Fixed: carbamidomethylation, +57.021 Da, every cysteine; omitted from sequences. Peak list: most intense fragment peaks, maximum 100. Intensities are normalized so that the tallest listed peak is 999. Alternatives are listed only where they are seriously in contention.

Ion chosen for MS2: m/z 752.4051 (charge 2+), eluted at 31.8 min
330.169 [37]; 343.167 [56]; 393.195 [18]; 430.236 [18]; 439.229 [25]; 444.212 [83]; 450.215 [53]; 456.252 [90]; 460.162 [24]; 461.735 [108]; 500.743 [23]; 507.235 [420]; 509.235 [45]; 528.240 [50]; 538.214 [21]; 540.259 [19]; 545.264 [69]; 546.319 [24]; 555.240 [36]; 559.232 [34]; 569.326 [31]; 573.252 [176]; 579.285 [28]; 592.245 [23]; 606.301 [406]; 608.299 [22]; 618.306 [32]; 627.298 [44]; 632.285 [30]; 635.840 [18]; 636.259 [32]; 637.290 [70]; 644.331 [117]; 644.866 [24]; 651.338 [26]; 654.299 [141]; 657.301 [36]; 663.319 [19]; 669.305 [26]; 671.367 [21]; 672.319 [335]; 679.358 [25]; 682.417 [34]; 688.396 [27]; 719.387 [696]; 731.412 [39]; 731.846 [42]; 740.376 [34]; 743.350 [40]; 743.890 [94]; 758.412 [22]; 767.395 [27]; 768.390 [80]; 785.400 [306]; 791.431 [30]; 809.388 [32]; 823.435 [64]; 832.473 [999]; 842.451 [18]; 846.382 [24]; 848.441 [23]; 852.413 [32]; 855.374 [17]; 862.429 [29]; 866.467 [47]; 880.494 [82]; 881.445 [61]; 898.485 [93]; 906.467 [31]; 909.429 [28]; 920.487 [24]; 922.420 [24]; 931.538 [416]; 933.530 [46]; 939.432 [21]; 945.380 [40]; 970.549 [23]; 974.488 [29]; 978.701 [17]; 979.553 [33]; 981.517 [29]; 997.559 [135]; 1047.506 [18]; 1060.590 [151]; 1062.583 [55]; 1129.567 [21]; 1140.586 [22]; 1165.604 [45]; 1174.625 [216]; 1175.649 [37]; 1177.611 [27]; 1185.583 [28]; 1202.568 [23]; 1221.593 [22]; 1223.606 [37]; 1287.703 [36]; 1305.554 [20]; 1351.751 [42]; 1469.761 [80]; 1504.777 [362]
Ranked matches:
#1 SEINEVILVGGMSR	90%
Mods: none
Elemental formula: C63H110N18O22S
Calculated mass: 1502.7763 Da
Precursor mass error: +12.9 ppm
Matched intensity: 64%
Backbone bonds with an ion: 10 of 13
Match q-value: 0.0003
Order taken from the database: S1-E2, M12-R14
Ion assignments:
330.17: b3
393.20: y3
444.21: b4
450.22: y4
507.24: y5
555.24: b5-H2O
573.25: b5
606.30: y6
635.84: y12-NH3²⁺
654.30: b6-H2O
672.32: b6
719.39: y7
743.89: precursor-NH3²⁺
767.40: b7-H2O
768.39: b7-NH3
785.40: b7
832.47: y8
880.49: b8-H2O
881.45: b8-NH3
898.49: b8
931.54: y9
979.55: b9-H2O
997.56: b9
1060.59: y10
1174.63: y11
1287.70: y12

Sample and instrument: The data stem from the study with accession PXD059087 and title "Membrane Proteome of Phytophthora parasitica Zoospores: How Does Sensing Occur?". The sample comes from Phytophthora nicotianae. Experimental condition: material: zoospore cell body membrane fraction; time: zoospore stage; medium: V8 liquid medium, then 2% water agar for 7 days, zoospores released in water; extract: membrane-enriched (Mem-PER), SDS-PAGE gel band in-gel tryptic digest. The proteins were cleaved with trypsin. Instrument = timsTOF Pro.